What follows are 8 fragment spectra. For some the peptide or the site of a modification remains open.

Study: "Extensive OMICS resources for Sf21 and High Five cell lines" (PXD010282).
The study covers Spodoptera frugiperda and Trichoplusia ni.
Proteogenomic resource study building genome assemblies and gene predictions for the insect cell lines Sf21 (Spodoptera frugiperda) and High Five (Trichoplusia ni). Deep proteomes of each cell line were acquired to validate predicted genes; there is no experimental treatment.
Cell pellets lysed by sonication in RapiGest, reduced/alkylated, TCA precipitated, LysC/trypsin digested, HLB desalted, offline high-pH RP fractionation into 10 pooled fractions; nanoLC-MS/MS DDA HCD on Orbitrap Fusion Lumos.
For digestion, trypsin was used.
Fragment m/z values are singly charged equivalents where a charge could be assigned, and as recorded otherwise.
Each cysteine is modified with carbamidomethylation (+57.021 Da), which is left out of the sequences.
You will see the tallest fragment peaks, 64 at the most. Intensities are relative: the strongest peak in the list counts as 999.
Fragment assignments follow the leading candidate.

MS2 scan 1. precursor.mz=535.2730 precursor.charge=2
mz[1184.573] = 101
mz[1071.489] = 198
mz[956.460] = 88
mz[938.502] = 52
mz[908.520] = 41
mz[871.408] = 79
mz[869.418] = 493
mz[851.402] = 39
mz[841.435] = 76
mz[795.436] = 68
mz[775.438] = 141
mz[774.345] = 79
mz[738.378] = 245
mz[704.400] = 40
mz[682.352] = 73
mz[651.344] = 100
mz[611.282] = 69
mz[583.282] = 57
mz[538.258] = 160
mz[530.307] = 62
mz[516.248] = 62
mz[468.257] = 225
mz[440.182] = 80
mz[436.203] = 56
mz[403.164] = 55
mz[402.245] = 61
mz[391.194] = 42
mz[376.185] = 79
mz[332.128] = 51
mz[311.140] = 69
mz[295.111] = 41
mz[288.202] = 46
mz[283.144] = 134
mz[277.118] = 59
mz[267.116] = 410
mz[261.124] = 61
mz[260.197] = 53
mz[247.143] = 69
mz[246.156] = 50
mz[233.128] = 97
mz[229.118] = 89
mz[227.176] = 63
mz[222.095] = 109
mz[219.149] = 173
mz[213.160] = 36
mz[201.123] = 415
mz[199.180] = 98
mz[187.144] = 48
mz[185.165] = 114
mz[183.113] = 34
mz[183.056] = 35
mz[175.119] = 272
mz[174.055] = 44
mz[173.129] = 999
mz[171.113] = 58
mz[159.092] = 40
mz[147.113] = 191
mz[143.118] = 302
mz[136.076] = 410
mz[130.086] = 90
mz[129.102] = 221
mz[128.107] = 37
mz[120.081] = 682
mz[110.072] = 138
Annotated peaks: {"y1-H2O": 129.102, "y1-NH3": 130.086, "imm Y": 136.076, "y1": 147.113, "y2": 260.197, "a2": 267.116, "b2": 295.111, "y6": 704.400, "y7": 775.438, "y8": 938.502}
Candidate sequences: {"MYAMEALIK": "80%"}

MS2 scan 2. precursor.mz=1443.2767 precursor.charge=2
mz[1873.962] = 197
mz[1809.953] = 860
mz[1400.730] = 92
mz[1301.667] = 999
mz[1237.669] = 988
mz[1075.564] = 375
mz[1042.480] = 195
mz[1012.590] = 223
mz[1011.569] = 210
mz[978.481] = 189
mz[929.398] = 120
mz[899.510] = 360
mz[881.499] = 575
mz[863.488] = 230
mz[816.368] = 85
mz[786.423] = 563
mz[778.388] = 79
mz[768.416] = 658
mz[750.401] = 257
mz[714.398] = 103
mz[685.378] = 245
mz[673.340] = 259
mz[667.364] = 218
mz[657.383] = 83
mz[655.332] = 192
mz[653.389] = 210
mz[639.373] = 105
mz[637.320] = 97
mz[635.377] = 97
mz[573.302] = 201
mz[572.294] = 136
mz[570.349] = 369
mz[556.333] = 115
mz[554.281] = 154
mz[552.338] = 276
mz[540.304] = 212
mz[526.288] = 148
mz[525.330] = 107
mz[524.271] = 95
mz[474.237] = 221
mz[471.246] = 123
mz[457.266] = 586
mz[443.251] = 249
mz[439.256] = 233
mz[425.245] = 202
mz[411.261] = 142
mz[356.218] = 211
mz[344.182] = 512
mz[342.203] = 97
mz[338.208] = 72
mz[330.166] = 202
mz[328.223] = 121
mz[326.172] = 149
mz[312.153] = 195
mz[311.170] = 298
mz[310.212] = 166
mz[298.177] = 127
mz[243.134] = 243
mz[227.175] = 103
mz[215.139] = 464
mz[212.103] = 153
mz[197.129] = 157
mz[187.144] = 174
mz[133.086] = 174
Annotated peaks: {"a2": 187.144, "b2-H2O": 197.129, "int(PN)": 212.103, "b2": 215.139, "int(LL)": 227.175, "int(LE)": 243.134, "int(PTV)": 298.177, "int(TLI-H2O)": 310.212, "int(PNV)": 311.170, "int(LDT-H2O)": 312.153, "b3-H2O": 326.172, "int(TLI)": 328.223, "int(LDT)": 330.166, "int(LEL-H2O)": 338.208, "int(LLD)": 342.203, "b3": 344.182, "int(LEL)": 356.218, "b4-H2O": 439.256, "int(LLDT)": 443.251, "b4": 457.266, "int(ELLD)": 471.246, "int(PNVY)": 474.237, "int(PEPTV)": 524.271, "b5-H2O": 552.338, "b5": 570.349, "int(PNVYV)": 573.302, "a6": 657.383, "b6-H2O": 667.364, "b6": 685.378, "y6-CH4SO": 714.398, "b7-H2O": 768.416, "b7": 786.423, "b8-H2O": 881.499, "b8": 899.510, "y9-CH4SO": 1011.569, "b9": 1012.590, "y9": 1075.564, "y11-CH4SO": 1237.669, "y11": 1301.667, "y12": 1400.730, "y16-CH4SO": 1809.953, "y16": 1873.962}
Candidate sequences: {"TLELLDTLIPNVYVPEPTVM[Oxidation]EEIIK": "99%"}
Modifications: oxidation on M20
Chemical formula: C132H217N27O42S
Mass error: -0.2 ppm
Bond coverage: 11 of 24
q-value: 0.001

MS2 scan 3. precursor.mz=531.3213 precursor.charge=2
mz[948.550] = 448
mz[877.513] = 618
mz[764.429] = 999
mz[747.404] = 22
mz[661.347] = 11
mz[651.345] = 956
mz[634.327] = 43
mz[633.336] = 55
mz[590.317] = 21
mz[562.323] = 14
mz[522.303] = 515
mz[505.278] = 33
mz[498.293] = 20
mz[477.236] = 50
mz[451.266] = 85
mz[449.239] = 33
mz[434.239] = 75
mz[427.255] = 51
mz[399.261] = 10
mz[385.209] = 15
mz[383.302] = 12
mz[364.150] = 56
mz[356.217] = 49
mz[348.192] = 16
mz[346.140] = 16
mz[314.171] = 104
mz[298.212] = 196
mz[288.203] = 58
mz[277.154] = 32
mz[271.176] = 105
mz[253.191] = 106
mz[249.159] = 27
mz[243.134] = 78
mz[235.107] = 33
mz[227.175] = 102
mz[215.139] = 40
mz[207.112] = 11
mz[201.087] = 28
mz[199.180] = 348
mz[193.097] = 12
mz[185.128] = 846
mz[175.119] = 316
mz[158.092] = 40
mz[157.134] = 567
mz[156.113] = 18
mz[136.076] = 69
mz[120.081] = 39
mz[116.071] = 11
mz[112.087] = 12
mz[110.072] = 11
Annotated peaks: {"imm R-NH3": 112.087, "imm Y": 136.076, "a2": 157.134, "y1-NH3": 158.092, "y1": 175.119, "b2": 185.128, "int(II-CO)": 199.180, "int(EA)": 201.087, "int(AY-CO)": 207.112, "int(IE-CO)": 215.139, "int(II)": 227.175, "int(AY)": 235.107, "int(IE)": 243.134, "int(YL-CO)": 249.159, "y2-NH3": 271.176, "int(YL)": 277.154, "y2": 288.203, "b3": 298.212, "int(IEA)": 314.171, "int(EAY-H2O)": 346.140, "int(AYL)": 348.192, "int(IIE)": 356.217, "int(EAY)": 364.150, "int(AIIE)": 427.255, "y3-NH3": 434.239, "y3": 451.266, "int(IEAY)": 477.236, "y4-NH3": 505.278, "y4": 522.303, "y5-H2O": 633.336, "y5": 651.345, "y6-NH3": 747.404, "y6": 764.429, "y7": 877.513, "y8": 948.550}
Candidate sequences: {"IAIIEAYLR": "99%"}
Modifications: none
Chemical formula: C50H84N12O13
Mass error: -0.0 ppm
Bond coverage: 8 of 8
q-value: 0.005

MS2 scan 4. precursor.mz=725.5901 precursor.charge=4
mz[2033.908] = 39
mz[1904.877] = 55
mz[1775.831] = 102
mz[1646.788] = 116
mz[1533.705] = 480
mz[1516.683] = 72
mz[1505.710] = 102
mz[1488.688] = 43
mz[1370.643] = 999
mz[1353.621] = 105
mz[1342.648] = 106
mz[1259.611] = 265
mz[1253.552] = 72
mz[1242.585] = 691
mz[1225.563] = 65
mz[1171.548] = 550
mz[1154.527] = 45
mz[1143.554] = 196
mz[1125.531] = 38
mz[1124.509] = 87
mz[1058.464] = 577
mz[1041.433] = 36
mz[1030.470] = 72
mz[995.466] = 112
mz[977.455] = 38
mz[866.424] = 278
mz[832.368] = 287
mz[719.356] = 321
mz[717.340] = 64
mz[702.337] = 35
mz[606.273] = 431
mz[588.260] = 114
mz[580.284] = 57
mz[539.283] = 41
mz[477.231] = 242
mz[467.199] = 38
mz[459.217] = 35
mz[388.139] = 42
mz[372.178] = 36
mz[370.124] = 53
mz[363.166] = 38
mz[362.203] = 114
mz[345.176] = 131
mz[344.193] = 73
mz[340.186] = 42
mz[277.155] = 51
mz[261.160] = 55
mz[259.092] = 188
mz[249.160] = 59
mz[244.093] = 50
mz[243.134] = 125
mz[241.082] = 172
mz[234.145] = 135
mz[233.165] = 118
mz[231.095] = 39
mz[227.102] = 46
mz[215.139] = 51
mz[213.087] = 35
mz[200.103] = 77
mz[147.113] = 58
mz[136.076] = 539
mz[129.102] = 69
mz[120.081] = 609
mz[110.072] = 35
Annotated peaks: {"imm H": 110.072, "imm F": 120.081, "y1-H2O": 129.102, "imm Y": 136.076, "y1": 147.113, "int(AQ)": 200.103, "int(DP)": 213.087, "int(EI-CO)": 215.139, "int(PE)": 227.102, "int(EE-CO)": 231.095, "int(FI-CO)": 233.165, "y2": 234.145, "int(EE-H2O)": 241.082, "int(EI)": 243.134, "int(DQ)": 244.093, "int(YL-CO)": 249.160, "int(EE)": 259.092, "int(FI)": 261.160, "int(YL)": 277.155, "int(PEI)": 340.186, "y3-H2O": 344.193, "y3-NH3": 345.176, "y3": 362.203, "int(AQY)": 363.166, "int(LEE)": 372.178, "y4-H2O": 459.217, "b4": 467.199, "y4": 477.231, "int(PEIAQ)": 539.283, "b5": 580.284, "y5-H2O": 588.260, "y5": 606.273, "b6": 717.340, "y6": 719.356, "b7": 832.368, "y7": 866.424, "y8-H2O": 977.455, "y8": 995.466, "a9": 1030.470, "b9-NH3": 1041.433, "b9": 1058.464, "y9": 1124.509, "a10": 1143.554, "b10-NH3": 1154.527, "b10": 1171.548, "b11-NH3": 1225.563, "b11": 1242.585, "y10": 1253.552, "a12": 1342.648, "b12-NH3": 1353.621, "b12": 1370.643, "a13": 1505.710, "b13-NH3": 1516.683, "b13": 1533.705, "b14": 1646.788, "b15": 1775.831, "b16": 1904.877, "b17": 2033.908}
Candidate sequences: {"NSQHLHDPEIAQYLEEEFIEDQSK": "99%"}
Modifications: none
Chemical formula: C126H187N33O46
Mass error: +0.2 ppm
Bond coverage: 19 of 23
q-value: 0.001

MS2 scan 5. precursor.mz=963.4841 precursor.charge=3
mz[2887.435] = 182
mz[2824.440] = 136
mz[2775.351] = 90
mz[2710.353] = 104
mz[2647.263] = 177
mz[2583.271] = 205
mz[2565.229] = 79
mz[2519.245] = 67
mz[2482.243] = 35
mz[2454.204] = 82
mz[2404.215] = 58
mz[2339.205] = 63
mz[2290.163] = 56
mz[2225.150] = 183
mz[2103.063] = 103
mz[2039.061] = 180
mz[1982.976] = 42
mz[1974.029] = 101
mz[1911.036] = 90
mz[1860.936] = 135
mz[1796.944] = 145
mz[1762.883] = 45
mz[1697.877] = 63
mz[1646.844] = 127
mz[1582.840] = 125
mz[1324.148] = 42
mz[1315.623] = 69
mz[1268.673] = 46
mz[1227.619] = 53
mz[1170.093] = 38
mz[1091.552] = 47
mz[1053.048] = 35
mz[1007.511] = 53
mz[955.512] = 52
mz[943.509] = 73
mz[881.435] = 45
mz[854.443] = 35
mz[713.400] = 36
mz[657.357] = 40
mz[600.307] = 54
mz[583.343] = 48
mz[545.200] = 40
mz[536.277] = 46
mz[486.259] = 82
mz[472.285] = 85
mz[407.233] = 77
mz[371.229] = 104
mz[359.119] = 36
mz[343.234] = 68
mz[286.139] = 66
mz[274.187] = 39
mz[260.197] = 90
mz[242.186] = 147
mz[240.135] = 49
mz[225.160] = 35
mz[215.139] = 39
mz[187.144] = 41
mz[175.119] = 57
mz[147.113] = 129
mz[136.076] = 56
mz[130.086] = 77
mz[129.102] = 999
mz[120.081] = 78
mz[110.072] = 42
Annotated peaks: {"y1-H2O": 129.102, "y1-NH3": 130.086, "y1": 147.113, "b2-NH3": 225.160, "b2": 242.186, "y2": 260.197, "int(VDA)": 286.139, "a3": 343.234, "int(EDN)": 359.119, "b3": 371.229, "y3": 407.233, "b4": 486.259, "y4": 536.277, "int(EDNW)": 545.200, "y15^2": 881.435, "y8-CH4SO": 943.509, "y8": 1007.511, "y11-CH4SO": 1268.673, "y14-CH4SO": 1582.840, "y14": 1646.844, "y15-CH4SO": 1697.877, "y16-CH4SO": 1796.944, "y16": 1860.936, "y17": 1974.029, "b17": 1982.976, "y18-CH4SO": 2039.061, "y18": 2103.063, "y19-CH4SO": 2225.150, "y20-CH4SO": 2339.205, "y21-CH4SO": 2454.204, "y22-CH4SO": 2583.271, "y22": 2647.263, "y23": 2775.351}
Candidate sequences: {"LKEDNWEIVDASRPIDTIQEEM[Oxidation]LK": "99%"}
Modifications: oxidation on M22
Chemical formula: C125H202N32O44S
Mass error: +1.1 ppm
Bond coverage: 15 of 23
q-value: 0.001
From protein: Thymidylate kinase (SFRICE_007218, A0A2H1VL46)
Residues: 164-187

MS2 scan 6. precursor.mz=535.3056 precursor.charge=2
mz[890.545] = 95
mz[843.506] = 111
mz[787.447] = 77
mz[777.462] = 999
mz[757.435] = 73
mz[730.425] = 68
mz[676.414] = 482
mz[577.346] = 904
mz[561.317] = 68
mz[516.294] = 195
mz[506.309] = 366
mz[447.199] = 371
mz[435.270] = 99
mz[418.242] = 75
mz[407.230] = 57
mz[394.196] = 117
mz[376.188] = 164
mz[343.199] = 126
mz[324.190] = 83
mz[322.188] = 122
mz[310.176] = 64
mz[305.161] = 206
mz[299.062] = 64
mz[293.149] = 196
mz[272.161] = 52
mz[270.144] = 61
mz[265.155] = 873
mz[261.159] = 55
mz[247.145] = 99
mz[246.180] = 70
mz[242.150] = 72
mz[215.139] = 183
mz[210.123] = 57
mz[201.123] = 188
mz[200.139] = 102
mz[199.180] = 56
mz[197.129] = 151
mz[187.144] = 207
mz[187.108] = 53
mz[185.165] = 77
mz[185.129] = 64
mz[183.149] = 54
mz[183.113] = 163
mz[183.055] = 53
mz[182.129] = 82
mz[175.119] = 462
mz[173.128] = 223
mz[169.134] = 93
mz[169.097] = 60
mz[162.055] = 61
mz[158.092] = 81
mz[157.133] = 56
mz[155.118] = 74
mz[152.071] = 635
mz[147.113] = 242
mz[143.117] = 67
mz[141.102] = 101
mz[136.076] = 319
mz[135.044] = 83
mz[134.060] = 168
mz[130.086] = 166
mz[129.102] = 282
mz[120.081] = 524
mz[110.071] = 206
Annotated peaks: nothing assigned
Candidate sequences: not identified

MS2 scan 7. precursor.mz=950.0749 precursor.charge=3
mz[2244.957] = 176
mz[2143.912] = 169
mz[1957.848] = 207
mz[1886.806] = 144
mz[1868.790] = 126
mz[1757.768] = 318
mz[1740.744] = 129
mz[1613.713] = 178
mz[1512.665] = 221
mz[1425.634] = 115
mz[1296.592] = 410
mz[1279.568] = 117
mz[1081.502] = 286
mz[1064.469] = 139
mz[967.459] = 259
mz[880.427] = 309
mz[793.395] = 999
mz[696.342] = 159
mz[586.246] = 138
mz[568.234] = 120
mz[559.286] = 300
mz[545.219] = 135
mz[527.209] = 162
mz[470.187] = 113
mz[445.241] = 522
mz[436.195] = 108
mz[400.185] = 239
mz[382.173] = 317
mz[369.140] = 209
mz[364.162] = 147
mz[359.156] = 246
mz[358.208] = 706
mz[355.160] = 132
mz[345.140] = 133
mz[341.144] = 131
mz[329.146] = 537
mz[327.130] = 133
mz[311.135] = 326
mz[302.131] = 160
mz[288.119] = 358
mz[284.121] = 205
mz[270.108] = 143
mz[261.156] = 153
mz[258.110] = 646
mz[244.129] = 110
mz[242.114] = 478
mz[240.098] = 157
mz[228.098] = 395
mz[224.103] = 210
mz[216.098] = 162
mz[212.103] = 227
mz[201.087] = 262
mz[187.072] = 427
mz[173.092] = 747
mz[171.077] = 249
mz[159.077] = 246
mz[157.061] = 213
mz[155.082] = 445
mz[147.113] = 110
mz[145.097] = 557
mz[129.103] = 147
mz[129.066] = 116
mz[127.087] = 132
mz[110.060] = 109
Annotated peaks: {"int(AG)": 129.066, "y1-H2O": 129.103, "a2": 145.097, "y1": 147.113, "b2-H2O": 155.082, "int(SA)": 159.077, "b2": 173.092, "int(GE)": 187.072, "int(EA)": 201.087, "int(PN)": 212.103, "int(SQ)": 216.098, "int(AGE-H2O)": 240.098, "b3-H2O": 242.114, "y2-NH3": 244.129, "int(AGE)": 258.110, "y2": 261.156, "int(GET-H2O)": 270.108, "int(GET)": 288.119, "int(ESQ-H2O)": 327.130, "b4-H2O": 329.146, "int(ESQ)": 345.140, "y3": 358.208, "int(AGET)": 359.156, "b5-H2O": 400.185, "int(SPHN)": 436.195, "y4": 445.241, "y5": 559.286, "b7-H2O": 586.246, "y6": 696.342, "y7": 793.395, "y8": 880.427, "y9": 967.459, "y10-NH3": 1064.469, "y10": 1081.502, "y12-NH3": 1279.568, "y12": 1296.592, "y13": 1425.634, "y14": 1512.665, "y15": 1613.713, "y17-NH3": 1740.744, "y17": 1757.768, "y18-H2O": 1868.790, "y18": 1886.806, "y19": 1957.848, "y21": 2143.912, "y22": 2244.957}
Candidate sequences: {"ATSSAGETGEAEGSTSESQNSSPHNSPNK": "99%"}
Modifications: none
Chemical formula: C110H174N36O53
Mass error: +0.1 ppm
Bond coverage: 20 of 28
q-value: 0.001

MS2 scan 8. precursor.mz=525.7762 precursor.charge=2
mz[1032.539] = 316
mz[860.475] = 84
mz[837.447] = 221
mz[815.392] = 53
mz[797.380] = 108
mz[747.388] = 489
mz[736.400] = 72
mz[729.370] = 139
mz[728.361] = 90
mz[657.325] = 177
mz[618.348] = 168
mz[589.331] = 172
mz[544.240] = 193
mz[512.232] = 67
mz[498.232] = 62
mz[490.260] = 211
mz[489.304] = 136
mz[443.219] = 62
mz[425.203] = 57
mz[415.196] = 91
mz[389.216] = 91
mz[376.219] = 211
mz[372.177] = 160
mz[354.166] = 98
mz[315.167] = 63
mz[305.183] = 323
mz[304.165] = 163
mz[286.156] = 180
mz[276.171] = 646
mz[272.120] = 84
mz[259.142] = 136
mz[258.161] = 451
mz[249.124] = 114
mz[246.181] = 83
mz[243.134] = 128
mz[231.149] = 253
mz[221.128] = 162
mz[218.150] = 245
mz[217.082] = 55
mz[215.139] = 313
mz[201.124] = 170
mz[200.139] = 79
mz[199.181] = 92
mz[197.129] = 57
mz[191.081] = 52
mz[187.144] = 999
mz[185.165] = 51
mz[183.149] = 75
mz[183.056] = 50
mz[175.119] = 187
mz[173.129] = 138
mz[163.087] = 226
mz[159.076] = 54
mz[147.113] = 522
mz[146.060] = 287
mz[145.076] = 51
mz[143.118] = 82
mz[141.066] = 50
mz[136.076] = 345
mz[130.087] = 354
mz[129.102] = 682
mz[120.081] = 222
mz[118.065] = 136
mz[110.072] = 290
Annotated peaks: nothing assigned
Candidate sequences: no reliable match